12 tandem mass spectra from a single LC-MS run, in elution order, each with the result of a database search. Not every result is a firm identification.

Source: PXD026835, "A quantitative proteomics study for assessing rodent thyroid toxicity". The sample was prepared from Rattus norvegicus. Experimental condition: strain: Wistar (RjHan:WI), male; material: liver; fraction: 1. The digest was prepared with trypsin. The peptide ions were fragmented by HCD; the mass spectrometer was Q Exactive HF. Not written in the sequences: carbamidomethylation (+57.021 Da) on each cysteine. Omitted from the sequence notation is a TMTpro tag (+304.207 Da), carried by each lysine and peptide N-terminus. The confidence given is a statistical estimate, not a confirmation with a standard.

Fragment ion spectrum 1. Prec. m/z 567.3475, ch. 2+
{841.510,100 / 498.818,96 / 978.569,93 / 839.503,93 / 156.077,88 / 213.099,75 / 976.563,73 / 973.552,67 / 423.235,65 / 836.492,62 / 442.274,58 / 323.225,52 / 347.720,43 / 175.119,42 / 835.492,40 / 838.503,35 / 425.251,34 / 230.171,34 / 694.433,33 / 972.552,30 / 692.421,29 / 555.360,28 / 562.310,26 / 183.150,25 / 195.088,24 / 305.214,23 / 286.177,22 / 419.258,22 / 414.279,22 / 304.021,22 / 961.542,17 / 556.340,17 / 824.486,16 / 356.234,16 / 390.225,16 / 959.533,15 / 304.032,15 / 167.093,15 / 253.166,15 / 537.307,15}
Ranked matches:
  HLRPLGH: very high, 98%
Precursor error: +1.3 ppm
Matched intensity: 29%
Order not fixed by the main ion series: P4-L5
Peaks accounted for:
* 156.077 = y(1)+
* 195.088 = y(2)-H2O+
* 213.099 = y(2)+
* 305.214 = cleaved tag
* 414.279 = a(1)+
* 423.235 = y(4)+
* 442.274 = b(1)+
* 555.360 = b(2)+
* 562.310 = y(5)-NH3+
* 692.421 = y(6)+
* 694.433 = b(3)-NH3+

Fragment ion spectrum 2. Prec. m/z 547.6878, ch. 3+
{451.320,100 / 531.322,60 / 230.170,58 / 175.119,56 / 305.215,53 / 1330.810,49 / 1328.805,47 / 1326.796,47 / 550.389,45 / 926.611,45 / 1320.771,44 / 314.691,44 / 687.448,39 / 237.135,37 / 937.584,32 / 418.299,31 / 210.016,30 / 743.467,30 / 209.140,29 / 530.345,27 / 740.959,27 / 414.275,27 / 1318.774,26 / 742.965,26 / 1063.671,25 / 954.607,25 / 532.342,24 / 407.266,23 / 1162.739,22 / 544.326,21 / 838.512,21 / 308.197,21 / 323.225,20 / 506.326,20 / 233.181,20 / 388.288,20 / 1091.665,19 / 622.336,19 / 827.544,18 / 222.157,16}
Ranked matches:
  SRPPLVHVK: low, 60%
  anything else: low, 40%
Peaks accounted for:
* 305.215 = cleaved tag
* 308.197 = internal PPL
* 314.691 = b(3)-NH3++
* 407.266 = internal PPLV
* 451.320 = y(1)+
* 531.322 = b(2)-NH3+
* 544.326 = internal PPLVH
* 550.389 = y(2)+
* 687.448 = y(3)+
* 838.512 = b(5)-NH3+
* 926.611 = a(6)+
* 937.584 = b(6)-NH3+
* 954.607 = b(6)+
* 1063.671 = a(7)+
* 1091.665 = b(7)+

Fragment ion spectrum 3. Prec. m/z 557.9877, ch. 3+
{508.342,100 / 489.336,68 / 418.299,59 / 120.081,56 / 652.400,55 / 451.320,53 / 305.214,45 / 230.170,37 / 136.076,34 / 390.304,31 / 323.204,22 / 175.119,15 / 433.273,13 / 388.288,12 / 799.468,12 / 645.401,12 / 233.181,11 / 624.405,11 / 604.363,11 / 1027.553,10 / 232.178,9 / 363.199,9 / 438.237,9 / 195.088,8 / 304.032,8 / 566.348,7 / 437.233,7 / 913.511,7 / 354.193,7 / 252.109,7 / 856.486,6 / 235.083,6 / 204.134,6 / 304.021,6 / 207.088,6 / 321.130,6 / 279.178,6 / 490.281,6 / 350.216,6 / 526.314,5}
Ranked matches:
  IAYFGGNHGK: very high, 99%
Precursor error: +1.4 ppm
Matched intensity: 74%
Order not fixed by the main ion series: none
Peaks accounted for:
* 120.081 = Imm-F
* 136.076 = Imm-Y
* 195.088 = internal HG
* 252.109 = internal NH
* 305.214 = cleaved tag
* 323.204 = y(3)++
* 390.304 = a(1)+
* 418.299 = b(1)+
* 451.320 = y(1)+
* 489.336 = b(2)+
* 508.342 = y(2)+
* 624.405 = a(3)+
* 645.401 = y(3)+
* 652.400 = b(3)+
* 799.468 = b(4)+
* 856.486 = b(5)+
* 913.511 = b(6)+
* 1027.553 = b(7)+

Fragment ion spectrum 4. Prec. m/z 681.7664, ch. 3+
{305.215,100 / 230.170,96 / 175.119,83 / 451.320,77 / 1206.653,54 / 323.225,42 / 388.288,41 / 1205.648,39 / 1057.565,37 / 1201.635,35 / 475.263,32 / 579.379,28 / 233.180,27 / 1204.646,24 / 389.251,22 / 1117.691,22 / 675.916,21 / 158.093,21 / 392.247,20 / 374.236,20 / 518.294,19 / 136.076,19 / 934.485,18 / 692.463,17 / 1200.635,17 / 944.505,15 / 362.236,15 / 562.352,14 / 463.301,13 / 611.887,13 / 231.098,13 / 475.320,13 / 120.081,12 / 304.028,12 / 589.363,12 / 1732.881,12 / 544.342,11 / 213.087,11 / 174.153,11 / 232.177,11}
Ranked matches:
  STKPSLQIQK at M+1: very high, 99%
Matched intensity: 29%
Order not fixed by the main ion series: T2-K3, P4-L6
Peaks accounted for:
* 305.215 = cleaved tag
* 392.247 = b(1)+
* 451.320 = y(1)+
* 463.301 = b(3)++
* 562.352 = y(2)-NH3+
* 579.379 = y(2)+
* 611.887 = b(6)++
* 675.916 = b(7)++
* 692.463 = y(3)+
* 1117.691 = y(7)+

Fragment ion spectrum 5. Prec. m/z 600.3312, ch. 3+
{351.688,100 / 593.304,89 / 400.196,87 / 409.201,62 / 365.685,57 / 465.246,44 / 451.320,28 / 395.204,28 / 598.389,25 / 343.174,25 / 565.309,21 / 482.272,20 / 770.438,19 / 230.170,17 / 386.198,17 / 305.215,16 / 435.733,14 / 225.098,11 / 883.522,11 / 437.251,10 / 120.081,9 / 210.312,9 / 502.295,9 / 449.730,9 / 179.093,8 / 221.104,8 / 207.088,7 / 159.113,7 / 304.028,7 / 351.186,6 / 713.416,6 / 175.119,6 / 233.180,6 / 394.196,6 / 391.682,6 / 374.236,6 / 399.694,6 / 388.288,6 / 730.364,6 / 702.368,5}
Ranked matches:
  CQHSVLGDFK: very high, 99%
Precursor error: +1.4 ppm
Matched intensity: 62%
Order not fixed by the main ion series: none
Peaks accounted for:
* 120.081 = Imm-F
* 207.088 = internal HS-H2O
* 225.098 = internal HS
* 305.215 = cleaved tag
* 365.685 = b(3)++
* 400.196 = b(4)-H2O++
* 409.201 = b(4)++
* 437.251 = a(1)+
* 449.730 = b(5)-H2O++
* 451.320 = y(1)+
* 465.246 = b(1)+
* 565.309 = a(2)+
* 593.304 = b(2)+
* 598.389 = y(2)+
* 702.368 = a(3)+
* 713.416 = y(3)+
* 730.364 = b(3)+
* 770.438 = y(4)+
* 883.522 = y(5)+

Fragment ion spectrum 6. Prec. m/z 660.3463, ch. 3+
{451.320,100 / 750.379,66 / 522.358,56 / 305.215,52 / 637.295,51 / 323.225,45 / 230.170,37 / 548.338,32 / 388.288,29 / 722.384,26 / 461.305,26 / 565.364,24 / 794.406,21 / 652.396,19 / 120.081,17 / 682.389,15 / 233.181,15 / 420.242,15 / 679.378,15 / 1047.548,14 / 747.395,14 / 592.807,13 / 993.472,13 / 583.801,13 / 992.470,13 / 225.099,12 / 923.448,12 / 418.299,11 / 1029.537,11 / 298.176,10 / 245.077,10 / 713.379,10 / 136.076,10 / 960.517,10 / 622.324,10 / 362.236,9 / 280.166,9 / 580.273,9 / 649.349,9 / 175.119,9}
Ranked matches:
  GVSMDECVLCAK at M+2: very high, 99%
Matched intensity: 39%
Order not fixed by the main ion series: C7-L9
Peaks accounted for:
* 305.215 = cleaved tag
* 362.236 = b(1)+
* 451.320 = y(1)+
* 461.305 = b(2)+
* 522.358 = y(2)+
* 548.338 = b(3)+
* 583.801 = y(7)-NH3++
* 679.378 = b(4)+
* 682.389 = y(3)+
* 794.406 = b(5)+
* 923.448 = b(6)+

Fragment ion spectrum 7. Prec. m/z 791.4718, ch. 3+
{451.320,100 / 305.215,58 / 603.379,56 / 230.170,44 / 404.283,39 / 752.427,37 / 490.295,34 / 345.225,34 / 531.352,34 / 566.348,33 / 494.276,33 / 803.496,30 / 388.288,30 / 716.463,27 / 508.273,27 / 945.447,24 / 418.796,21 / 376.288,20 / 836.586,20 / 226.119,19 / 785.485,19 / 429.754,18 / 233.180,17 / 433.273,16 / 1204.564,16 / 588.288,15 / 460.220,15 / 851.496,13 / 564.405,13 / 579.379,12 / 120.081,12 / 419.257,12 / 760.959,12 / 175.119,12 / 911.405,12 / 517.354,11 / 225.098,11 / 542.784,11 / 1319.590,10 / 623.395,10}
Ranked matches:
  VKPQPSFQVWDK at M+1: very high, 99%
Matched intensity: 43%
Order not fixed by the main ion series: P3-Q4, P5-S6, F7-Q8
Peaks accounted for:
* 120.081 = Imm-F
* 305.215 = cleaved tag
* 376.288 = a(1)+
* 404.283 = b(1)+
* 418.796 = b(2)++
* 451.320 = y(1)+
* 460.220 = internal QPSF
* 531.352 = b(4)++
* 566.348 = y(2)+
* 623.395 = b(6)++
* 752.427 = y(3)+
* 760.959 = b(8)++
* 836.586 = b(2)+
* 851.496 = y(4)+

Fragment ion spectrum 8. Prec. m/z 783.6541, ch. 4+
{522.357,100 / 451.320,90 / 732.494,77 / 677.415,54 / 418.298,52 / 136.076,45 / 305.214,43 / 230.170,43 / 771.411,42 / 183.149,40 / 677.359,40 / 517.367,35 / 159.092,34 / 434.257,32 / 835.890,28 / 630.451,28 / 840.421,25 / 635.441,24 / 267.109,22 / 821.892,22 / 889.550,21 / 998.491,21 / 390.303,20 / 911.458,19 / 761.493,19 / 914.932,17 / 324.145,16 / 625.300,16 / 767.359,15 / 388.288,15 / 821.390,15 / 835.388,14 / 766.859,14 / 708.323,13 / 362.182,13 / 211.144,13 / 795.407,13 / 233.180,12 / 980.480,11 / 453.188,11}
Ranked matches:
  EWGYASHNGPEHWHELYPIAK at M+2: very high, 99%
Matched intensity: 63%
Order not fixed by the main ion series: W2-G3, H7-N8, G9-E11, W13-Y17
Peaks accounted for:
* 136.076 = Imm-Y
* 159.092 = Imm-W
* 183.149 = internal PI-CO
* 211.144 = internal PI
* 267.109 = internal EH
* 305.214 = cleaved tag
* 324.145 = internal HW
* 434.257 = b(1)+
* 451.320 = y(1)+
* 453.188 = internal EHW
* 522.357 = y(2)+
* 625.300 = b(8)++
* 635.441 = y(3)+
* 677.359 = b(3)+
* 732.494 = y(4)+
* 766.859 = b(11)++
* 767.359 = b(11)++ isotope
* 835.388 = b(12)++
* 835.890 = b(12)++ isotope
* 840.421 = b(4)+
* 911.458 = b(5)+
* 980.480 = b(6)-H2O+
* 998.491 = b(6)+

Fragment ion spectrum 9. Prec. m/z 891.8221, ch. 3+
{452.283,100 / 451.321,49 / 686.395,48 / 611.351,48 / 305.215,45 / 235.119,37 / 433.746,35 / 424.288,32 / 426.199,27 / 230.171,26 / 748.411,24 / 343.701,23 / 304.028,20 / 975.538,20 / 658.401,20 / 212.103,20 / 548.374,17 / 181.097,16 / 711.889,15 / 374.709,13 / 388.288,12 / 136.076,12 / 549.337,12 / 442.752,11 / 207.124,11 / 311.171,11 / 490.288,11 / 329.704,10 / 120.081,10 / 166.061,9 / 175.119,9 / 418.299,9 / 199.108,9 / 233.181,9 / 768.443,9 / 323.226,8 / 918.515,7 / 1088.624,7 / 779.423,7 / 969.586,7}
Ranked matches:
  FPHPTLPNVDYIGGLHCK: very high, 99%
Precursor error: +1.9 ppm
Matched intensity: 82%
Order not fixed by the main ion series: P4-T5, L6-D10, G14-L15
Peaks accounted for:
* 120.081 = Imm-F
* 136.076 = Imm-Y
* 181.097 = internal PT-H2O
* 199.108 = internal PT
* 207.124 = internal PH-CO
* 212.103 = internal PN
* 235.119 = internal PH
* 305.215 = cleaved tag
* 311.171 = internal PNV
* 343.701 = b(3)++
* 374.709 = y(3)++
* 424.288 = a(1)+
* 426.199 = internal PNVD
* 433.746 = b(5)-H2O++
* 442.752 = b(5)++
* 451.321 = y(1)+
* 452.283 = b(1)+
* 490.288 = b(6)-H2O++
* 549.337 = b(2)+
* 611.351 = y(2)+
* 658.401 = a(3)+
* 686.395 = b(3)+
* 711.889 = b(10)++
* 748.411 = y(3)+
* 918.515 = y(5)+
* 975.538 = y(6)+
* 1088.624 = y(7)+

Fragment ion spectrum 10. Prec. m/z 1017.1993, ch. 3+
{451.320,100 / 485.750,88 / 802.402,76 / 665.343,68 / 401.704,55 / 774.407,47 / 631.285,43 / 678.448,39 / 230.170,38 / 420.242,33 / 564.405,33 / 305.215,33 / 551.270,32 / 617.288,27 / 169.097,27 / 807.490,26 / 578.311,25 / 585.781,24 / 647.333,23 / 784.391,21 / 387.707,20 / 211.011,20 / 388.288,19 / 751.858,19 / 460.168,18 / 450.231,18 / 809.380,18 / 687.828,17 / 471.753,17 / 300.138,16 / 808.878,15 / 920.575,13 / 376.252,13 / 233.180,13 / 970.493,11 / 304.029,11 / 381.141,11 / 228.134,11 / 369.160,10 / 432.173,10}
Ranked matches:
  DGTSHPAMCLQNIDGLNLENLK at M+1: very high, 98%
Matched intensity: 80%
Order not fixed by the main ion series: G2-T3, I13-N17
Peaks accounted for:
* 169.097 = internal PA
* 228.134 = internal NI
* 300.138 = internal PAM
* 305.215 = cleaved tag
* 401.704 = b(5)++
* 420.242 = b(1)+
* 450.231 = b(6)++
* 451.320 = y(1)+
* 460.168 = internal PAMC
* 485.750 = b(7)++
* 551.270 = b(8)++
* 564.405 = y(2)+
* 578.311 = b(3)+
* 631.285 = b(9)++
* 647.333 = b(4)-H2O+
* 665.343 = b(4)+
* 678.448 = y(3)+
* 687.828 = b(10)++
* 751.858 = b(11)++
* 774.407 = a(5)+
* 784.391 = b(5)-H2O+
* 802.402 = b(5)+
* 807.490 = y(4)+
* 808.878 = b(12)++
* 809.380 = b(12)++ isotope
* 920.575 = y(5)+
* 970.493 = b(7)+

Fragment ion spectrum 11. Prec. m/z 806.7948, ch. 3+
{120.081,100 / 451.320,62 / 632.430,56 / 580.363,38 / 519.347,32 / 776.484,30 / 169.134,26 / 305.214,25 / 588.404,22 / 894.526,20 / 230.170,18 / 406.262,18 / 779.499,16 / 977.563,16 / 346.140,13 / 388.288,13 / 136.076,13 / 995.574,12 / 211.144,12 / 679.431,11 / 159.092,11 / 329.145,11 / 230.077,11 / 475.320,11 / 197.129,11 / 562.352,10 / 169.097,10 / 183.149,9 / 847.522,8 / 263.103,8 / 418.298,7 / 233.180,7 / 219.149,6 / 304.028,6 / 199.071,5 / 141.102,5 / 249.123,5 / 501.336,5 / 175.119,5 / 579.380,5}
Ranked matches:
  TILFDTFVNDVAPVEK at M+2: very high, 99%
Matched intensity: 77%
Order not fixed by the main ion series: F7-V11
Peaks accounted for:
* 120.081 = Imm-F
* 141.102 = internal AP-CO
* 169.097 = internal AP
* 169.134 = internal PV-CO
* 197.129 = internal PV
* 230.077 = internal ND
* 249.123 = internal TF
* 263.103 = internal FD
* 305.214 = cleaved tag
* 329.145 = internal VND
* 406.262 = b(1)+
* 451.320 = y(1)+
* 501.336 = b(2)-H2O+
* 519.347 = b(2)+
* 562.352 = y(2)-H2O+
* 580.363 = y(2)+
* 632.430 = b(3)+
* 679.431 = y(3)+
* 776.484 = y(4)+
* 779.499 = b(4)+
* 847.522 = y(5)+
* 894.526 = b(5)+
* 977.563 = b(6)-H2O+
* 995.574 = b(6)+

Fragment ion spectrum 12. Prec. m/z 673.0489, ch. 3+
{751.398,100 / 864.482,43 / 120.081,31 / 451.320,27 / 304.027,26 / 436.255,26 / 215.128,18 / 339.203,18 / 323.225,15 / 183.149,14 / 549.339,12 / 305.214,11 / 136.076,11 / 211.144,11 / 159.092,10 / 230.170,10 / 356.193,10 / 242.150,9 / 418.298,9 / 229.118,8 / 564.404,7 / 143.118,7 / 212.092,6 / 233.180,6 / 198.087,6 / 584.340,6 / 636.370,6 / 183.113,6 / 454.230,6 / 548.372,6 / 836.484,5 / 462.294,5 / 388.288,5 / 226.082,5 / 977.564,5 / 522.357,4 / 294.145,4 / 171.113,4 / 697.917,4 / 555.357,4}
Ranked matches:
  MISDLIASGIQPLQNL: high, 90%
Precursor error: -0.1 ppm
Matched intensity: 48%
Order not fixed by the main ion series: A7-Q11, P12-L16
Peaks accounted for:
* 229.118 = y(2)-NH3+
* 305.214 = cleaved tag
* 339.203 = internal IQP
* 356.193 = y(3)-H2O+
* 436.255 = b(1)+
* 549.339 = b(2)+
* 584.340 = y(5)+
* 636.370 = b(3)+
* 751.398 = b(4)+
* 836.484 = a(5)+
* 864.482 = b(5)+
* 977.564 = b(6)+